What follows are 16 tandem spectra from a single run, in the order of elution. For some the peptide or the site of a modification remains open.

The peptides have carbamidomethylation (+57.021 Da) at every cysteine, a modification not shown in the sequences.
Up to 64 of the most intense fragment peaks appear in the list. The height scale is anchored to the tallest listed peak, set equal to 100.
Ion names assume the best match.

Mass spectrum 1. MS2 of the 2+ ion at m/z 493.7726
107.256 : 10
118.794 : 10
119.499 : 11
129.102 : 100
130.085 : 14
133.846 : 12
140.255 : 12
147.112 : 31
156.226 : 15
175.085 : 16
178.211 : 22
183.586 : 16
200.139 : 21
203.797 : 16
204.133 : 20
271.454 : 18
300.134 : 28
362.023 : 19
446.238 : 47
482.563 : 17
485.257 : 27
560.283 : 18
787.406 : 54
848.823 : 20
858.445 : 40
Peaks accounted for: 147.112 y1, 446.238 y3, 560.283 y4, 787.406 y6, 858.445 y7, 200.139 b2, 129.102 y1-H2O, 130.085 y1-NH3, 485.257 precursor-NH3²⁺, 300.134 internal PW(+15.99)
Candidates:
1. KAVQNPW(+15.99)K - 0.70
2. KAVQNP(+15.99)WK - 0.05

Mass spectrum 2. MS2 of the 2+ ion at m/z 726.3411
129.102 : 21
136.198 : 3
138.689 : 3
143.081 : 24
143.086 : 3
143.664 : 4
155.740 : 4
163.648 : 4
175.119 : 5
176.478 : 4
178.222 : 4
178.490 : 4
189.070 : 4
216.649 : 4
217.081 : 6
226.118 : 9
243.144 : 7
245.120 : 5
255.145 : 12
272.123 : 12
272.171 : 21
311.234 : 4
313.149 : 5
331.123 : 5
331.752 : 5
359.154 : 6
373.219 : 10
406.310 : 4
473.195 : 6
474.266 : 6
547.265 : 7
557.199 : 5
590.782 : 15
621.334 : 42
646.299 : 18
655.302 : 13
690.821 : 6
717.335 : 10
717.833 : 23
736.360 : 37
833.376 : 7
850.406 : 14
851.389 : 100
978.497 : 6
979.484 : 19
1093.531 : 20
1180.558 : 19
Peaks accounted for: 175.119 y1, 272.171 y2, 373.219 y3, 474.266 y4, 621.334 y5, 736.360 y6, 851.389 y7, 979.484 y8, 1093.531 y9, 547.265 y9²⁺, 1180.558 y10, 590.782 y10²⁺, 655.302 y11²⁺, 690.821 y12²⁺, 143.081 b2, 272.123 b3, 359.154 b4, 473.195 b5, 255.145 y2-NH3, 833.376 y7-H2O, 646.299 y11-H2O²⁺, 717.335 precursor-H2O²⁺, 717.833 precursor-NH3²⁺, 217.081 internal ES, 243.144 internal NK, 331.123 internal ESN
Candidates:
1. AAESNKN(+0.98)DFTTPR - 0.90
2. AAESN(+0.98)KNDFTTPR - 0.05
Calculated mass: 1450.6688 Da | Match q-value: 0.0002 | Source protein: Tetratricopeptide TPR_2 repeat protein (Fjoh_0213, A5FNH4)

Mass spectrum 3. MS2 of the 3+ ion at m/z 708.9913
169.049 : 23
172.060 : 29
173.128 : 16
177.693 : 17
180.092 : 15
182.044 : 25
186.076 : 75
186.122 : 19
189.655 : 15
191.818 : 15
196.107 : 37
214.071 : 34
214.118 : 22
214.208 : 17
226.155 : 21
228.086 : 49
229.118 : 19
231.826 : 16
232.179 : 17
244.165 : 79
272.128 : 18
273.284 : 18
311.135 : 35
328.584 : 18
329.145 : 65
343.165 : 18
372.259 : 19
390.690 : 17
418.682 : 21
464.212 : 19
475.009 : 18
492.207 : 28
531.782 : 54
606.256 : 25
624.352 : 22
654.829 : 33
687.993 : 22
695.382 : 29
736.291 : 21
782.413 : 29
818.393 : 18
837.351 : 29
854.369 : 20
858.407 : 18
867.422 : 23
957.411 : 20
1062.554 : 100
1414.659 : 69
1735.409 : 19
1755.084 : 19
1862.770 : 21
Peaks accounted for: 244.165 y2, 372.259 y3, 695.382 y6, 782.413 y7, 214.118 b2, 329.145 b3, 492.207 b4, 606.256 b5, 854.369 b7, 226.155 y2-H2O, 196.107 b2-H2O, 311.135 b3-H2O, 736.291 b6-NH3, 418.682 b7-H2O²⁺, 186.122 a2, 464.212 a4
Candidates:
1. (+27.99)-GKDYNFTVENM(+15.99)SAHDKPK - 0.90
Calculated mass: 2123.9582 Da | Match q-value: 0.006 | Source protein: Outermembrane protein (Fjoh_3514, A5FE38)

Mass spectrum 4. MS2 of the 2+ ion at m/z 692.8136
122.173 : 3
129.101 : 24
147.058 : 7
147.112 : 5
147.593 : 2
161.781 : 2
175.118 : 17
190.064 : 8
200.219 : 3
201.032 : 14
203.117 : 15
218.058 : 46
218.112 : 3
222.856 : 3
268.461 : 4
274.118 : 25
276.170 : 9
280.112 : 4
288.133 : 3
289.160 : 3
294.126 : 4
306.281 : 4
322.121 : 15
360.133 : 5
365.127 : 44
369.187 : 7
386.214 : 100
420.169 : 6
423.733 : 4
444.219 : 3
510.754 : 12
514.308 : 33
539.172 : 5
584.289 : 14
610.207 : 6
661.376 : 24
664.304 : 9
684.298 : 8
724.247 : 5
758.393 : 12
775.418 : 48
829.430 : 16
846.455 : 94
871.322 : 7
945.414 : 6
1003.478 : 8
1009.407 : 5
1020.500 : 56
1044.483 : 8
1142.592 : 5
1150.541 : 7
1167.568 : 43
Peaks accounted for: none made
Candidates: no peptide assigned

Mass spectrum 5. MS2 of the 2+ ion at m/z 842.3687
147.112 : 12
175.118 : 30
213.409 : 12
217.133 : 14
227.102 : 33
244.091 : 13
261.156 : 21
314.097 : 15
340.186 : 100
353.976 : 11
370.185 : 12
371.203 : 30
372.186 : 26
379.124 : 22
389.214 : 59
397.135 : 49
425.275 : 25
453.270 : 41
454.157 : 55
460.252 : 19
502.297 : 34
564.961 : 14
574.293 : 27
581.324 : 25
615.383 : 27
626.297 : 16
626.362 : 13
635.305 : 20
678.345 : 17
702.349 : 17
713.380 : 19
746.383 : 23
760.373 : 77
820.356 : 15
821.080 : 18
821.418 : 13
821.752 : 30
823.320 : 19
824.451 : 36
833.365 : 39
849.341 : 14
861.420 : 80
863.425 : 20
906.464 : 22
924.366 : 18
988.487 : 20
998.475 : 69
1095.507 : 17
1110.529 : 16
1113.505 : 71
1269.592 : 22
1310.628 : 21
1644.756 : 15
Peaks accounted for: 175.118 y1, 460.252 y4, 574.293 y5, 760.373 y6, 861.420 y7, 998.475 y8, 1113.505 y9, 1269.592 y11, 635.305 y11²⁺, 314.097 b3, 823.320 b8, 924.366 b9, 626.297 y11-H2O²⁺, 397.135 b4-H2O, 454.157 b5-H2O, 833.365 precursor-H2O²⁺
Candidates:
1. DN(-17.03)TTGVDHTWNGVER - 0.70

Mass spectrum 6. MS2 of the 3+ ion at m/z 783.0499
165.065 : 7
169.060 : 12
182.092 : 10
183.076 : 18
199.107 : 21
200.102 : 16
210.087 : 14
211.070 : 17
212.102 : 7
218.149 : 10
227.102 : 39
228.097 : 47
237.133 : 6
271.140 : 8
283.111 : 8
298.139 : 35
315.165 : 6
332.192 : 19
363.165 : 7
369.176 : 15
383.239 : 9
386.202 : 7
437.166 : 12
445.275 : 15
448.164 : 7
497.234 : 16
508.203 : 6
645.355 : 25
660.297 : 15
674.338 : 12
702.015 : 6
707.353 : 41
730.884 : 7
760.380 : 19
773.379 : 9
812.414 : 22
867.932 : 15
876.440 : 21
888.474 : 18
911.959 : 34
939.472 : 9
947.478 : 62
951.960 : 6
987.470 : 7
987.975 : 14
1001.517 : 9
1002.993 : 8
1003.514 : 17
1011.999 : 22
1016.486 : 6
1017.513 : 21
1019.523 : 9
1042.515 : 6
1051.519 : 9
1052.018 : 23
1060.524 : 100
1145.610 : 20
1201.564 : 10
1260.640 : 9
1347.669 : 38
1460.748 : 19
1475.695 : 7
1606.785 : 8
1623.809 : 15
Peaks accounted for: 218.149 y2, 332.192 y3, 445.275 y4, 645.355 y6, 760.380 y7, 888.474 y8, 1017.513 y9, 1145.610 y10, 1260.640 y11, 1347.669 y12, 674.338 y12²⁺, 1460.748 y13, 730.884 y13²⁺, 1623.809 y14, 812.414 y14²⁺, 876.440 y15²⁺, 911.959 y16²⁺, 947.478 y17²⁺, 1011.999 y18²⁺, 1060.524 y19²⁺, 707.353 y19³⁺, 228.097 b2, 315.165 y3-NH3, 1606.785 y14-NH3, 867.932 y15-NH3²⁺, 1002.993 y18-H2O²⁺, 1051.519 y19-H2O²⁺, 1052.018 y19-NH3²⁺, 210.087 b2-H2O, 211.070 b2-NH3, 437.166 b4-NH3, 508.203 b5-NH3, 200.102 a2, 199.107 internal PE-CO, 212.102 internal NP, 227.102 internal PE, 271.140 internal AAQ, 298.139 internal PEA, 363.165 internal AQY, 369.176 internal PEAA, 497.234 internal PEAAQ, 660.297 internal PEAAQY
Candidates:
1. (+42.01)-ANPEAAQYISDKEKDAELNAK - 0.35

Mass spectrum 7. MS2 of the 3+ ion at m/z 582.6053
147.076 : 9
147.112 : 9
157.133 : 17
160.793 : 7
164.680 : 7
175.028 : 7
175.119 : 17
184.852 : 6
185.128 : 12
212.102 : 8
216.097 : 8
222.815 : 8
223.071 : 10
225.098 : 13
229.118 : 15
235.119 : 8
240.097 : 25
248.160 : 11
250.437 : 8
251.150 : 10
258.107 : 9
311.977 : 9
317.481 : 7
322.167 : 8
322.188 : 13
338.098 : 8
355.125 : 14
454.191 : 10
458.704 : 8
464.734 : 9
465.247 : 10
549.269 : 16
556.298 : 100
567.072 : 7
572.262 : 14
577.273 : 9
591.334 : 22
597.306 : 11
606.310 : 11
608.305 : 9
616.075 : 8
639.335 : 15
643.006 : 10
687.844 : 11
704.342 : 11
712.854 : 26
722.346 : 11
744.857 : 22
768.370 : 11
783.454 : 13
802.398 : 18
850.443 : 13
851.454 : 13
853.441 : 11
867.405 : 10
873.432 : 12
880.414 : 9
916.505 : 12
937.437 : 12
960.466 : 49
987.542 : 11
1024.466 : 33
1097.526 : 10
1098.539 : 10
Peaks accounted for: 175.119 y1, 322.188 y2, 556.298 y4, 937.437 y7, 1024.466 y8, 744.857 y12²⁺, 258.107 b2, 722.346 b6, 880.414 b8, 639.335 y5-CH4SO, 802.398 y6-CH4SO, 873.432 y7-CH4SO, 960.466 y8-CH4SO, 1097.526 y9-CH4SO, 572.262 y9-H2O²⁺, 712.854 y12-CH4SO²⁺, 240.097 b2-H2O, 355.125 b3-H2O, 454.191 b4-H2O, 704.342 b6-H2O, 465.247 internal DVLH, 1098.539 y9-CH4SO M+1
Candidates:
1. (+42.01)-SQDVLHSAYM(+15.99)PHFR - 0.85
Calculated mass: 1744.7991 Da | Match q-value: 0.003 | Source protein: cytochrome-c oxidase (Fjoh_1640, A5FJE3)

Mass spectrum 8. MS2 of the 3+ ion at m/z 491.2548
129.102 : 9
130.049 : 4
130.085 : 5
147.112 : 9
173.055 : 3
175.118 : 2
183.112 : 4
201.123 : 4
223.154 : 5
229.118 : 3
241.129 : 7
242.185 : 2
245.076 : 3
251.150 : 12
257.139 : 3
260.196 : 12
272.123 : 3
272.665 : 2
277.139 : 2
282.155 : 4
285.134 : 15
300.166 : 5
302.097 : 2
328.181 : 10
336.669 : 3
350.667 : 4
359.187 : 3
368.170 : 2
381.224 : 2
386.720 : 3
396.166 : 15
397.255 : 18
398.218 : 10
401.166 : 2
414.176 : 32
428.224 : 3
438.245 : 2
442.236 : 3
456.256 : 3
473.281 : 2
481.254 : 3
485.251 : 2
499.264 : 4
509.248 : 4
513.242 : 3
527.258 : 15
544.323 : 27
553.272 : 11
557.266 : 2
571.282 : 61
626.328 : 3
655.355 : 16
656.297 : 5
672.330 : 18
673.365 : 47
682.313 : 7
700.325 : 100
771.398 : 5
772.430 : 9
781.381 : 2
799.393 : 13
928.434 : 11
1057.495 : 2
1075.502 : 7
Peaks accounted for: 147.112 y1, 260.196 y2, 397.255 y3, 544.323 y4, 272.665 y4²⁺, 673.365 y5, 772.430 y6, 386.720 y6²⁺, 300.166 b2, 456.256 b4, 571.282 b5, 700.325 b6, 350.667 b6²⁺, 799.393 b7, 928.434 b8, 1075.502 b9, 129.102 y1-H2O, 130.085 y1-NH3, 242.185 y2-H2O, 655.355 y5-H2O, 328.181 y5-H2O²⁺, 442.236 y7-H2O²⁺, 282.155 b2-H2O, 381.224 b3-H2O, 438.245 b4-H2O, 553.272 b5-H2O, 277.139 b5-H2O²⁺, 682.313 b6-H2O, 781.381 b7-H2O, 1057.495 b9-H2O, 672.330 a6, 771.398 a7, 485.251 precursor-H2O³⁺, 173.055 internal GD, 201.123 internal EV-CO, 223.154 internal HL-CO, 229.118 internal EV, 245.076 internal DE, 251.150 internal HL, 257.139 internal FH-CO, 272.123 internal VGD, 285.134 internal FH, 302.097 internal GDE, 396.166 internal EFH-H2O, 398.218 internal FHL, 401.166 internal VGDE, 414.176 internal EFH, 428.224 internal RVGD, 513.242 internal VEFH, 527.258 internal EFHL
Candidates:
1. (+42.01)-TRVGDEVEFHLK - 0.90
Calculated mass: 1470.7467 Da | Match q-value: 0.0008 | Source protein: Copper-containing nitrite reductase (Fjoh_2418, A5FH74)

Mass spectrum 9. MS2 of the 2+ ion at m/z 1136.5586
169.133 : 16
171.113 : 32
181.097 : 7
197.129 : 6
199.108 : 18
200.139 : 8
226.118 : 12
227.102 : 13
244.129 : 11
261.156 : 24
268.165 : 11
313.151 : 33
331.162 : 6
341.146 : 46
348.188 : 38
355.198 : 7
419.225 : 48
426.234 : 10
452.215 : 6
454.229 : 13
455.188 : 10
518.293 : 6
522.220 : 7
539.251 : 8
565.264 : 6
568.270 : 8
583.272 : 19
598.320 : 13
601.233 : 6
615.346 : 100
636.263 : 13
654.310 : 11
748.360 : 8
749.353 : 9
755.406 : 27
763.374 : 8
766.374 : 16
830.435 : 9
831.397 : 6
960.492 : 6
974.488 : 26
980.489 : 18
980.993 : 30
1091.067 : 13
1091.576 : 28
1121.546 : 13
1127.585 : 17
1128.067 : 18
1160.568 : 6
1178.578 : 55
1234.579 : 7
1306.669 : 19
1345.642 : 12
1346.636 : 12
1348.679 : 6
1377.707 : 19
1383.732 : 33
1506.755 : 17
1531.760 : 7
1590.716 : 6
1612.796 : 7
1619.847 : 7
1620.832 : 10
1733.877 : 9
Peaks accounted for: 261.156 y2, 348.188 y3, 419.225 y4, 518.293 y5, 615.346 y6, 830.435 y8, 974.488 y10, 1121.546 y11, 1178.578 y12, 1306.669 y13, 1377.707 y14, 1506.755 y15, 1619.847 y16, 1733.877 y17, 980.489 y19²⁺, 199.108 b2, 313.151 b3, 539.251 b5, 766.374 b7, 244.129 y2-NH3, 331.162 y3-NH3, 598.320 y6-NH3, 1160.568 y12-H2O, 181.097 b2-H2O, 522.220 b5-NH3, 636.263 b6-NH3, 748.360 b7-H2O, 749.353 b7-NH3, 171.113 a2, 169.133 internal PV-CO, 197.129 internal PV, 200.139 internal AK, 226.118 internal QP, 227.102 internal PE, 268.165 internal PVA, 341.146 internal NPE, 355.198 internal PVAS, 454.229 internal PENL, 455.188 internal NPEN, 583.272 internal PENLE, 654.310 internal PENLEA, 980.993 y19²⁺ M+1
Candidates:
1. (+42.01)-GVNPENLEAKGFGSSQPVASNK - 0.60

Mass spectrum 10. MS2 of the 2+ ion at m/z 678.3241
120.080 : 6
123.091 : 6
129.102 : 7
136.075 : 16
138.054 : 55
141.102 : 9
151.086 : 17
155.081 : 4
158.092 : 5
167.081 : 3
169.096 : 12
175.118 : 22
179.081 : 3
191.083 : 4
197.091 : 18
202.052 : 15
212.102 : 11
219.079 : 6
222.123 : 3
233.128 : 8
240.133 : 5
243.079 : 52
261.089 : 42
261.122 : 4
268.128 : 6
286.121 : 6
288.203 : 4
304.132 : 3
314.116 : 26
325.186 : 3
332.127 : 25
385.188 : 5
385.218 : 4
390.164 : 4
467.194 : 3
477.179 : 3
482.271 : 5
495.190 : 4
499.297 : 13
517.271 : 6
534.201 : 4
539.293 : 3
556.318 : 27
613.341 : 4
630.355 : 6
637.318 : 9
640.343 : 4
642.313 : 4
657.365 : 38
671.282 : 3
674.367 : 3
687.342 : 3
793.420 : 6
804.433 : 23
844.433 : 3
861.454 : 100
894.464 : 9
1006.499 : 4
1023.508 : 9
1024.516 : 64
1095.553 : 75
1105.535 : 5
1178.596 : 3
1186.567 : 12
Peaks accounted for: 175.118 y1, 288.203 y2, 499.297 y4, 556.318 y5, 657.365 y6, 804.433 y7, 861.454 y8, 1024.516 y9, 1095.553 y10, 261.089 b2, 332.127 b3, 495.190 b4, 158.092 y1-NH3, 385.218 y3-NH3, 482.271 y4-NH3, 539.293 y5-NH3, 640.343 y6-NH3, 844.433 y8-NH3, 1006.499 y9-H2O, 1178.596 y11-CH4SO, 197.091 b2-CH4SO, 243.079 b2-H2O, 268.128 b3-CH4SO, 314.116 b3-H2O, 477.179 b4-H2O, 534.201 b5-H2O, 304.132 a3, 467.194 a4, 155.081 internal GP, 191.083 internal M(+15.99)A-CO, 212.102 internal PN, 219.079 internal M(+15.99)A, 325.186 internal PNL, 120.080 immonium F, 136.075 immonium Y
Candidates:
1. (+42.01)-AM(+15.99)AYGFTGPNLR - 0.75

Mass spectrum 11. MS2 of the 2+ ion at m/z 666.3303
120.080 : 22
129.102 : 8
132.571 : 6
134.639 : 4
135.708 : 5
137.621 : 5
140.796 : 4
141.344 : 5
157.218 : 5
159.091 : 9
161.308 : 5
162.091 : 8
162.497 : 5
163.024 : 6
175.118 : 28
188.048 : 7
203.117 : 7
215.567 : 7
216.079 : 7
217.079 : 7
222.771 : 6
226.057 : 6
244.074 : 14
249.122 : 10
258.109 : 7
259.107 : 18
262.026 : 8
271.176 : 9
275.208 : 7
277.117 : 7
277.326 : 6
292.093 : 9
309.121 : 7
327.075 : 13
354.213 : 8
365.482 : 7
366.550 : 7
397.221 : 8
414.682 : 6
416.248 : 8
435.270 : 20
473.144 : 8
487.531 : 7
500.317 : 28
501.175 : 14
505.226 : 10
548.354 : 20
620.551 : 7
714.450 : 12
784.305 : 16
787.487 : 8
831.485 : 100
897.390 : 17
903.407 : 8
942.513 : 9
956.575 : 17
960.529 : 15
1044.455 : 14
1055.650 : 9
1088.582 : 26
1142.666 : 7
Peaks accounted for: none made
Candidates: not identified

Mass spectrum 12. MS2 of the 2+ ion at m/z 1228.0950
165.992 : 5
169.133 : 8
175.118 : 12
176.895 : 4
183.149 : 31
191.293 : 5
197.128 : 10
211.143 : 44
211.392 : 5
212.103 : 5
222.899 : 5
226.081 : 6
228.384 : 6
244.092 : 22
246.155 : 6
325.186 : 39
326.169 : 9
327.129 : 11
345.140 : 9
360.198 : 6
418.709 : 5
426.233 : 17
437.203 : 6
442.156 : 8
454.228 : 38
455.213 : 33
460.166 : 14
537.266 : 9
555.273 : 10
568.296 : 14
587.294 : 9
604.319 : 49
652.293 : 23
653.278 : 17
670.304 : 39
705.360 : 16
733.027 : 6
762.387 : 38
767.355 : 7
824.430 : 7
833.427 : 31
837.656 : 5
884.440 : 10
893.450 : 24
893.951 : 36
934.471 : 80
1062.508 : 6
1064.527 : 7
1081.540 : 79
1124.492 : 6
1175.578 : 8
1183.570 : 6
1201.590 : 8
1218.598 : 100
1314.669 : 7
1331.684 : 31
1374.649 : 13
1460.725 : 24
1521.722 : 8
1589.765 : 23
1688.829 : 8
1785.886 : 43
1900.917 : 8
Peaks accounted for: 175.118 y1, 246.155 y2, 360.198 y3, 604.319 y5, 705.360 y6, 762.387 y7, 833.427 y8, 934.471 y9, 1081.540 y10, 1218.598 y11, 1331.684 y12, 1460.725 y13, 1589.765 y14, 1688.829 y15, 1785.886 y16, 893.450 y16²⁺, 1900.917 y17, 211.143 b2, 325.186 b3, 454.228 b4, 555.273 b5, 670.304 b6, 767.355 b7, 1374.649 b12, 1521.722 b13, 587.294 y5-NH3, 884.440 y16-H2O²⁺, 437.203 b4-NH3, 537.266 b5-H2O, 652.293 b6-H2O, 653.278 b6-NH3, 183.149 a2, 426.233 a4, 169.133 internal PV-CO, 197.128 internal PV, 226.081 internal NE-H2O, 244.092 internal NE, 326.169 internal PVE, 327.129 internal NET-H2O, 345.140 internal NET, 455.213 internal PVEE, 460.166 internal NETD, 568.296 internal PVEEI, 893.951 y16²⁺ M+1
Candidates:
1. (+26.02)-LANETDPVEEIHFTAGTPFNAR - 0.90
Calculated mass: 2454.1816 Da | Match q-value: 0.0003 | Source protein: TonB-dependent receptor (Fjoh_3901, A5FD15)

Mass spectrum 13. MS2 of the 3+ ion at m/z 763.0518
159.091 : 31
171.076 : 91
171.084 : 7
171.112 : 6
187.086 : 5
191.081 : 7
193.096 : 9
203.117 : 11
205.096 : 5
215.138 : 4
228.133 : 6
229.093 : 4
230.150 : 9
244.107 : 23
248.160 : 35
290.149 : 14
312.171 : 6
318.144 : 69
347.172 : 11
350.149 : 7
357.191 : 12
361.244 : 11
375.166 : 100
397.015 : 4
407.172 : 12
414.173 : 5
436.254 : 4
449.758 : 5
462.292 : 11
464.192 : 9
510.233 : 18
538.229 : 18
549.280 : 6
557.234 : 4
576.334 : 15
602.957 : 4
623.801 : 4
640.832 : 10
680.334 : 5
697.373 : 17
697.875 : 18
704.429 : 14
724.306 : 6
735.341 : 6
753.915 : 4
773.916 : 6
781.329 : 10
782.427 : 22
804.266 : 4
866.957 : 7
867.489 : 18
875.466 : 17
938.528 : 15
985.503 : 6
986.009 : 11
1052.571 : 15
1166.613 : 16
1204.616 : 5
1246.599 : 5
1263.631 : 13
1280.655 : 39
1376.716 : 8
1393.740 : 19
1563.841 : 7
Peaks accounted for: 248.160 y2, 361.244 y3, 462.292 y4, 576.334 y5, 704.429 y6, 867.489 y7, 938.528 y8, 1052.571 y9, 1166.613 y10, 1280.655 y11, 640.832 y11²⁺, 1393.740 y12, 697.373 y12²⁺, 753.915 y13²⁺, 1563.841 y14, 782.427 y14²⁺, 875.466 y15²⁺, 985.503 y17²⁺, 171.076 b2, 318.144 b3, 375.166 b4, 538.229 b5, 724.306 b6, 781.329 b7, 230.150 y2-H2O, 1263.631 y11-NH3, 1376.716 y12-NH3, 773.916 y14-NH3²⁺, 866.957 y15-NH3²⁺, 290.149 a3, 347.172 a4, 510.233 a5, 171.112 internal GI, 205.096 internal GF, 215.138 internal TI, 228.133 internal LN, 229.093 internal NN, 244.107 internal WG, 350.149 internal YW, 357.191 internal WGI, 407.172 internal GYW, 414.173 internal NNNA, 464.192 internal GYWG, 159.091 immonium W, 697.875 y12²⁺ M+1, 986.009 y17²⁺ M+1
Candidates:
1. (+26.02)-SGFGYWGILNNNAYKNTITK - 0.90
Calculated mass: 2286.1433 Da | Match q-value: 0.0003 | Source protein: Porin (Fjoh_1779, A5FJ03)

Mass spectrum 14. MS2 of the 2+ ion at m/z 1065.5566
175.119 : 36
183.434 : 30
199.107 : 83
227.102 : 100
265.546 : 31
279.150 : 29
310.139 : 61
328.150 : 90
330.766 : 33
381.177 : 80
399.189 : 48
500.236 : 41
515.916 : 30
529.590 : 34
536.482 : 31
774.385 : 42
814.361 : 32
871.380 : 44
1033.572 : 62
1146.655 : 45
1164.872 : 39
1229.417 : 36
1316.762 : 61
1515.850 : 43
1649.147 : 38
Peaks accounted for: 1033.572 y9, 1146.655 y10, 1316.762 y12, 1515.850 y14, 227.102 b2, 328.150 b3, 399.189 b4, 500.236 b5, 814.361 b8, 871.380 b9, 310.139 b3-H2O, 381.177 b4-H2O, 199.107 a2
Candidates:
1. (+26.02)-AETATDAQGLLSQKLDAMLK - 0.40

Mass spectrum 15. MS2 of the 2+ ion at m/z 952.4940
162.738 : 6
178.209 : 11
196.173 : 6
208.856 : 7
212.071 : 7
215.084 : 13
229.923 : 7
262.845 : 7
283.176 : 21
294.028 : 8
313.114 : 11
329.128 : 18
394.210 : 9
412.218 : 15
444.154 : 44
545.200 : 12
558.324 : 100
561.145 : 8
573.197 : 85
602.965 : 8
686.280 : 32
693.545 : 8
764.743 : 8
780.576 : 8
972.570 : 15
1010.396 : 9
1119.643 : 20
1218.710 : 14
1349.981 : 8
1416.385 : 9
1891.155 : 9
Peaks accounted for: 558.324 y5, 972.570 y9, 1119.643 y10, 1218.710 y11, 215.084 b2, 329.128 b3, 444.154 b4, 573.197 b5, 686.280 b6, 545.200 a5, 283.176 internal PGK, 412.218 internal PGKE
Candidates:
1. (+26.02)-MGNDEIVFTSLIPGKEK - 0.90
Calculated mass: 1902.9761 Da | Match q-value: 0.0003 | Source protein: DUF306 domain-containing protein (Fjoh_4623, A5FB06)

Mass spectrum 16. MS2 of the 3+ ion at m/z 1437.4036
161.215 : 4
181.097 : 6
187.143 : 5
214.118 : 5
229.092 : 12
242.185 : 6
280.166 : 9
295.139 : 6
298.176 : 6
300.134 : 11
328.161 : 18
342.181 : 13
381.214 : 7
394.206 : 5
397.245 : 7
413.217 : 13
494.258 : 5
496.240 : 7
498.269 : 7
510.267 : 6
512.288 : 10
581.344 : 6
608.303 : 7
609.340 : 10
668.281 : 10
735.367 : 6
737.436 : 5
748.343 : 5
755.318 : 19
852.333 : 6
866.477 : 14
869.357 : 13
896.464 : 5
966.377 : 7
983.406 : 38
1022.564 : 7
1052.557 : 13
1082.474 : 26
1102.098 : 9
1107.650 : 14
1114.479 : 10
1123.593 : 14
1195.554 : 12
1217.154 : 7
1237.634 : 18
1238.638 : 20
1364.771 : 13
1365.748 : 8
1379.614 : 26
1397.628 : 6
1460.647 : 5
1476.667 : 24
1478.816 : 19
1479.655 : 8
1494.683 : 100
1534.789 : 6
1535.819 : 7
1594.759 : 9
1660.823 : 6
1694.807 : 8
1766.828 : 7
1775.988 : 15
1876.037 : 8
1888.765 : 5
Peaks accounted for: 381.214 y3, 496.240 y4, 668.281 y6, 755.318 y7, 869.357 y8, 983.406 y9, 1082.474 y10, 1195.554 y11, 1397.628 y12, 1494.683 y13, 1694.807 y15, 242.185 b2, 1107.650 b11, 1364.771 b13, 1478.816 b14, 1775.988 b17, 852.333 y8-NH3, 966.377 y9-NH3, 1379.614 y12-H2O, 1476.667 y13-H2O, 214.118 internal VN, 229.092 internal NN, 280.166 internal PTV-H2O, 298.176 internal PTV, 300.134 internal PW(+15.99), 328.161 internal VNN, 342.181 internal PPF, 397.245 internal PTVV, 413.217 internal PW(+15.99)I, 510.267 internal PPFPA, 512.288 internal VPW(+15.99)I, 609.340 internal PPFPAV
Candidates:
1. IKPPFPAVSGLWANPTVVNNVETIATVPW(+15.99)IVNNSGDDYAK - 0.40

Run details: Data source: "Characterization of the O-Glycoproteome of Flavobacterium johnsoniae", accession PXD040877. The sample under study is from Flavobacterium johnsoniae UW101. Sample details: strain: UW101; extract: SDS-PAGE gel bands, trypsin digest. The protein sample was treated with trypsin for digestion. MS instrument: Orbitrap Fusion Lumos.